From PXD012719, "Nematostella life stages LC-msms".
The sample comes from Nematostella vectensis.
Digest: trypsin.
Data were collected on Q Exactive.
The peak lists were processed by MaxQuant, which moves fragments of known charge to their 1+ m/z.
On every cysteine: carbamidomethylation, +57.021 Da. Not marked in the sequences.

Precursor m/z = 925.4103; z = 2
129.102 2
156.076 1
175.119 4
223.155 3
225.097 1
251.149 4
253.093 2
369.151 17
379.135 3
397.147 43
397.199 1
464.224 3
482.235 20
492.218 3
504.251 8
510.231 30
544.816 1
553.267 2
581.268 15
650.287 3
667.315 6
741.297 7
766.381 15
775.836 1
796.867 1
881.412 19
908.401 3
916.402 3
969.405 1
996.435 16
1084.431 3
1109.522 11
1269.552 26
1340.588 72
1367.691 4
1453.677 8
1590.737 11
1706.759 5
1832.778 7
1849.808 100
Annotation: y1 at 175.119, y5 at 504.251, y6 at 667.315, y7 at 766.381, y8 at 881.412, y9 at 996.435, y10 at 1109.522, y11 at 1269.552, y12 at 1340.588, y13 at 1453.677, y14 at 1590.737, b4 at 397.147, b5 at 510.231, b6 at 581.268, b7 at 741.297, b9 at 969.405, b10 at 1084.431, y6-NH3 at 650.287, b4-H2O at 379.135, b5-H2O at 492.218, a4 at 369.151, a5 at 482.235, precursor-H2O++ at 916.402, precursor at 1849.808, int HI-CO at 223.155, int DH-CO at 225.097, int HI at 251.149, int DH at 253.093
Shortlist: {"SGDHIACIDDVYGGTNR": 0.99}
PTMs: only the fixed ones; Elemental formula: C75H116N24O29S; Monoisotopic mass: 1848.8061 Da; Precursor mass error: -0.0 ppm; Share of listed intensity explained: 94%; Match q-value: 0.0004; Protein's organism: Nematostella vectensis; Neutral mass: 1848.806 Da; Order not fixed by the main ion series: S1-D3, G13-N16